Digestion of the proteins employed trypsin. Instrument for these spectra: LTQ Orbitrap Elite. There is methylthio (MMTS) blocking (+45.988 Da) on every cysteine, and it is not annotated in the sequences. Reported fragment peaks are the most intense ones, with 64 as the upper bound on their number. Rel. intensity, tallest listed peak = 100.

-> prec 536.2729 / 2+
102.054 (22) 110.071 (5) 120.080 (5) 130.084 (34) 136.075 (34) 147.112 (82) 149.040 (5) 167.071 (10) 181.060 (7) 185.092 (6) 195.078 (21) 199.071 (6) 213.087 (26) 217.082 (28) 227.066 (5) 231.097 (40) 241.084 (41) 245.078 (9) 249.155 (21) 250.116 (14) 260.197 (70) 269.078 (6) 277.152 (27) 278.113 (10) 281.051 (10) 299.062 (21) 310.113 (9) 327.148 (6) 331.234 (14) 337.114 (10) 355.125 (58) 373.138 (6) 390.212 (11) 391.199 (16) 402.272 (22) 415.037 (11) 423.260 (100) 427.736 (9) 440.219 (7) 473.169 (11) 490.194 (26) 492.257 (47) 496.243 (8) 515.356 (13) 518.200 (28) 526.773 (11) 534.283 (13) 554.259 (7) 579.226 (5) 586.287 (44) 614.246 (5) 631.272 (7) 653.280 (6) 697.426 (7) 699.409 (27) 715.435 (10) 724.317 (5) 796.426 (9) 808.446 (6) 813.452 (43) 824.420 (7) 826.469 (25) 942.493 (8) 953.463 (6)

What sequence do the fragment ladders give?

Precursor m/z 536.2729, charge 2+, neutral mass 1070.531 Da.

Here is the y series, read from the C-terminus and starting from water plus a proton (19.018):
y1 147.112: +128.094 = K
y2 260.197: +113.085 = L/I
y3 423.260: +163.063 = Y
y5 699.409: +276.149 = a gap (could be L/I + Y, in either order)
y6 813.452: +114.043 = N
y7 942.493: +129.041 = E
What is left from the last y ion to MH+: 129.05 = E

The steps fix EEN[276.149]YLK, where a mass stands for residues that they leave open. Mass does not tell L from I, so L stands for either.

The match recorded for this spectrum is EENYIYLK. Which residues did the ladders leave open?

Gap 276.149 -> YI (276.147)
Whole peptide: calculated 1070.528 Da, measured 1070.531.

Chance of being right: 0.99
Peaks accounted for: 147.112 y1 | 260.197 y2 | 423.260 y3 | 699.409 y5 | 813.452 y6 | 942.493 y7 | 373.138 b3 | 130.084 y1-NH3 | 796.426 y6-NH3 | 241.084 b2-H2O | 355.125 b3-H2O | 631.272 b5-H2O | 102.054 a1 | 231.097 a2 | 250.116 int NY-CO | 278.113 int NY | 391.199 int NYI | 440.219 int YIY | 554.259 int NYIY | 136.075 imm. Y